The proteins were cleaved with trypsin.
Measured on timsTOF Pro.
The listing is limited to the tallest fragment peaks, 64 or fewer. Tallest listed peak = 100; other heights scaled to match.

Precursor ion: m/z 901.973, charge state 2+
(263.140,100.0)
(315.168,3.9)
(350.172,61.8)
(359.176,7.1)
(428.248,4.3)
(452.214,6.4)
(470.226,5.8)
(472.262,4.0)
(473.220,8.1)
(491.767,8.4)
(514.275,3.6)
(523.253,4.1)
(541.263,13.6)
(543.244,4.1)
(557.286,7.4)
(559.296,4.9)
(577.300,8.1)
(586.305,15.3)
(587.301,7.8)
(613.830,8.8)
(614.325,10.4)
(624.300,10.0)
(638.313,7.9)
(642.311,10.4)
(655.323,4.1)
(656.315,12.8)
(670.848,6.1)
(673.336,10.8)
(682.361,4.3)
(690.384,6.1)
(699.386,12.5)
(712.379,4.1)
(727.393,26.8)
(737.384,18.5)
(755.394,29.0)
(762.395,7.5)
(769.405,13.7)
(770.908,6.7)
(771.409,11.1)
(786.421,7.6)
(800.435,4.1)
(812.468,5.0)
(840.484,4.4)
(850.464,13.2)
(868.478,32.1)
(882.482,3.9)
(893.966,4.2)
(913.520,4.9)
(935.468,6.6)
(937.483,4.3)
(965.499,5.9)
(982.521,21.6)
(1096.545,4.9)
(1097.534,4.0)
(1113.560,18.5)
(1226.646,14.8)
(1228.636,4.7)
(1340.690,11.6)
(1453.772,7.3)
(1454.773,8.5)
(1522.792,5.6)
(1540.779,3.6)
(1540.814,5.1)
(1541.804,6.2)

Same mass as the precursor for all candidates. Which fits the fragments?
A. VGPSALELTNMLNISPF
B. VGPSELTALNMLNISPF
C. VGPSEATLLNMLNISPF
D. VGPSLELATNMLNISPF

C (VGPSEATLLNMLNISPF). Per candidate, the matched b and y ions number 12 for A, 14 for B, 16 for C and 12 for D.

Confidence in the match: 0.99
Peak annotations:
263.140 → y2
350.172 → y3
868.478 → b9
755.394 → b8
982.521 → b10
737.384 → b8-H2O
1113.560 → b11
1226.646 → b12
541.263 → b6
850.464 → b9-H2O
1340.690 → b13
642.311 → b7
624.300 → b7-H2O
1454.773 → b14 M+1
577.300 → y5
473.220 → int NMLN
1453.772 → b14
359.176 → int LNM
935.468 → y8
452.214 → b5-H2O
690.384 → y6
965.499 → b10-NH3
470.226 → b5
1522.792 → b15-H2O
1540.814 → b15
1096.545 → b11-NH3
840.484 → a9
428.248 → int LNIS
523.253 → b6-H2O
472.262 → int LLNM
315.168 → int NIS